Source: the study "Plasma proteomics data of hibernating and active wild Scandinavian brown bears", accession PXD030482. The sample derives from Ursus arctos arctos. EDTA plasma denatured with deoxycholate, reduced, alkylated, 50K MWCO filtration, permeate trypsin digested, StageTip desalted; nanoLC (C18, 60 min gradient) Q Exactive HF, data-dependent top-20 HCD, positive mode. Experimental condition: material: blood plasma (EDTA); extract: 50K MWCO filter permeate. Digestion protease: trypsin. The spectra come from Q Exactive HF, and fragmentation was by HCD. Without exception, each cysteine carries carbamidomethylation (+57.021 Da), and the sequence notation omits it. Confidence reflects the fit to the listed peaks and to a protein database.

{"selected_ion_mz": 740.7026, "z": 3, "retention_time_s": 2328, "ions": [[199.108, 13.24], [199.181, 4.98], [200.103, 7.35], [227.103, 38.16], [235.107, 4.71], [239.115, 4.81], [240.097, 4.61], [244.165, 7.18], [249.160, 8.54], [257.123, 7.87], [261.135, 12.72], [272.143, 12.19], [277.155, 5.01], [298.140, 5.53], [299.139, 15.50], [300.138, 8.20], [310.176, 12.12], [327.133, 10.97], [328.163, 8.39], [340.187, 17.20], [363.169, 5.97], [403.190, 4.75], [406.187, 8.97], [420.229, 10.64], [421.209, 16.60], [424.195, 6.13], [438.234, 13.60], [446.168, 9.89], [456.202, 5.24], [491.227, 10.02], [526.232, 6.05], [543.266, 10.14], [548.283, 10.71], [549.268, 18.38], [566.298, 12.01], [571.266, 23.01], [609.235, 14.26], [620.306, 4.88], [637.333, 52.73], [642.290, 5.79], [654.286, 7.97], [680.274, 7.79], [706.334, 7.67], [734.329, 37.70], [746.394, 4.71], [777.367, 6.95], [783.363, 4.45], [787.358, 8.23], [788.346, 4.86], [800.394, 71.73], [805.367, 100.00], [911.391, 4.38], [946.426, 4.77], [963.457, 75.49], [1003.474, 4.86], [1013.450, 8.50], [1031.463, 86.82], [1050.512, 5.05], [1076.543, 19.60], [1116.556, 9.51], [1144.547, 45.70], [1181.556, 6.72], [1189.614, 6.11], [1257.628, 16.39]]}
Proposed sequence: (+26)-HPYFYAPELLYYAQQYK
ID confidence: possible, 50%
Alternative assignments: -
Assignments: 199.108 is PE-CO internal, 200.103 is AQ internal, 227.103 is PE internal, 235.107 is YA internal, 249.160 is LY-CO internal, 257.123 is QQ internal, 261.135 is b2+, 277.155 is LY internal, 298.140 is APE internal, 299.139 is YY-CO internal, 310.176 is y2+, 327.133 is YY internal, 328.163 is AQQ internal, 340.187 is PEL internal, 363.169 is YAQ internal, 403.190 is b6++, 406.187 is b3-H2O+, 421.209 is y3-NH3+, 424.195 is b3+, 438.234 is y3+, 491.227 is YAQQ internal, 526.232 is YYAQ internal, 548.283 is y4-H2O+, 549.268 is y4-NH3+, 566.298 is y4+, 571.266 is b4+, 620.306 is y5-NH3+, 637.333 is y5+, 642.290 is PYFYA internal, 706.334 is a5+, 734.329 is b5+, 777.367 is a6+, 783.363 is y6-NH3+, 787.358 is b6-H2O+, 800.394 is y6+, 805.367 is b6+, 946.426 is y7-NH3+, 963.457 is y7+, 1003.474 is a8+, 1013.450 is b8-H2O+, 1031.463 is b8+, 1076.543 is y8+, 1116.556 is a9+, 1144.547 is b9+, 1257.628 is b10+